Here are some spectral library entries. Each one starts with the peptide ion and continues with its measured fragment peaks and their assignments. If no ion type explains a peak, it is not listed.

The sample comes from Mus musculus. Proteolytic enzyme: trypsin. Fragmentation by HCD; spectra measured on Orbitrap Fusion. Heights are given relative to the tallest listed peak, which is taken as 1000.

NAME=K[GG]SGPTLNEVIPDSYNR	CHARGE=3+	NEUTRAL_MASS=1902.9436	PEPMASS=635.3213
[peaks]
[102.054,32] <imm(E)>
[136.075,53] <imm(Y)>
[175.118,82] <y1>
[376.172,151] <y6^2+>
[471.238,99] <b8^2+>
[539.257,251] <y4>
[698.378,132] <b6>
[751.336,1000] <y6>
[812.427,118] <b7>
[864.418,200] <y7>
[923.462,33] <b8-H2O>
[941.468,271] <b8>
[963.487,52] <y8>
[1022.527,36] <b9-H2O>
[1023.513,50] <b9-NH3>
[1040.537,191] <b9>
Confidence in the match: 0.99

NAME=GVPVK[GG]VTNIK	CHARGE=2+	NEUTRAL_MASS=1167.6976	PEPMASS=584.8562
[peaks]
[129.102,232] <a2>
[130.086,35] <y1-NH3>
[147.113,93] <y1>
[157.096,44] <b2>
[169.133,122] <internal-VP-CO>
[197.129,72] <internal-VP>
[254.150,26] <b3>
[260.197,30] <y2>
[315.167,26] <internal-VTN>
[374.241,22] <y3>
[439.266,83] <internal-PVK[GG]>
[458.283,38] <y7^2+>
[475.287,83] <y4>
[506.811,1000] <y8^2+>
[538.336,54] <internal-VPVK[GG]>
[574.357,121] <y5>
[639.385,20] <internal-PVK[GG]VT>
[753.425,66] <internal-PVK[GG]VTN>
[816.496,323] <y6>
[915.564,135] <y7>
[1012.617,243] <y8>
Confidence in the match: 0.99

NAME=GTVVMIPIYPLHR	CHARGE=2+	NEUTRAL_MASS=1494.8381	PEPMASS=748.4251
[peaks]
[136.075,14] <imm(Y)>
[159.075,26] <b2>
[175.118,31] <y1>
[199.143,32] <internal-VV>
[231.115,26] <internal-VM>
[240.134,133] <b3-H2O>
[258.144,77] <b3>
[357.212,112] <b4>
[448.265,26] <y7^2+>
[460.257,31] <a5>
[470.243,33] <b5-H2O>
[488.257,42] <b5>
[522.311,65] <y4>
[685.375,41] <y5>
[878.484,39] <y7-NH3>
[895.514,1000] <y7>
[1008.601,136] <y8>
[1139.646,135] <y9>
[1238.697,65] <y10>
Confidence in the match: 0.99

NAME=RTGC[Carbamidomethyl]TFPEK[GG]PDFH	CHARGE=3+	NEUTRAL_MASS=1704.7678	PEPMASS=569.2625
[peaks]
[110.071,140] <imm(H)>
[120.081,1000] <imm(F)>
[156.077,385] <y1>
[199.108,68] <internal-PE-CO>
[213.086,70] <internal-PD>
[227.102,56] <internal-PE>
[285.134,90] <y2-H2O>
[303.145,344] <y2>
[315.175,73] <b3>
[360.156,48] <internal-PDF>
[418.172,51] <y3>
[451.226,46] <internal-PEK[GG]-H2O>
[469.238,271] <internal-PEK[GG]>
[475.208,270] <b4>
[492.233,328] <y7^2+>
[497.214,55] <y4-H2O>
[515.225,719] <y4>
[548.260,299] <a5>
[558.245,271] <b5-H2O>
[576.256,959] <b5>
[681.318,130] <internal-PEK[GG]PD>
[695.329,653] <a6>
[705.310,47] <b6-H2O>
[723.324,726] <b6>
[757.363,244] <y5>
[828.390,191] <internal-PEK[GG]PDF>
[868.396,74] <y6-H2O>
[869.407,76] <y6-H2O isotope>
[886.406,115] <y6>
[921.426,78] <a8>
[949.422,198] <b8>
[965.446,49] <y7-H2O>
[983.458,684] <y7>
Confidence in the match: 0.99

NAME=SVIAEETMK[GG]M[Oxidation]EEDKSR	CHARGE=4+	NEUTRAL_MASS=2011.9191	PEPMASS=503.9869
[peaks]
[157.133,175] <internal-IA-CO>
[159.113,1000] <a2>
[173.092,119] <internal-AE-CO>
[175.119,44] <y1>
[185.129,165] <internal-IA>
[187.108,245] <b2>
[201.087,112] <internal-AE>
[262.151,66] <y2>
[390.246,114] <y3>
[544.772,50] <y8-CH4SO^2+>
[576.768,102] <y8^2+>
[610.288,70] <y9-CH4SO^2+>
[634.313,72] <y5>
[642.290,114] <y9^2+>
[660.816,119] <y10-CH4SO^2+>
[692.813,194] <y10^2+>
[725.334,70] <y11-CH4SO^2+>
[748.325,74] <y11-H2O^2+>
[748.829,91] <y11-NH3^2+>
[757.334,211] <y11^2+>
[763.362,121] <y6>
[789.855,95] <y12-CH4SO^2+>
[812.855,114] <y12-H2O^2+>
[821.857,210] <y12^2+>
[825.375,159] <y13-CH4SO^2+>
[846.394,144] <y7-CH4SO>
[848.374,54] <y13-H2O^2+>
[857.376,294] <y13^2+>
[910.395,116] <y7>
[1088.538,61] <y8-CH4SO>
[1152.533,71] <y8>
Confidence in the match: 0.99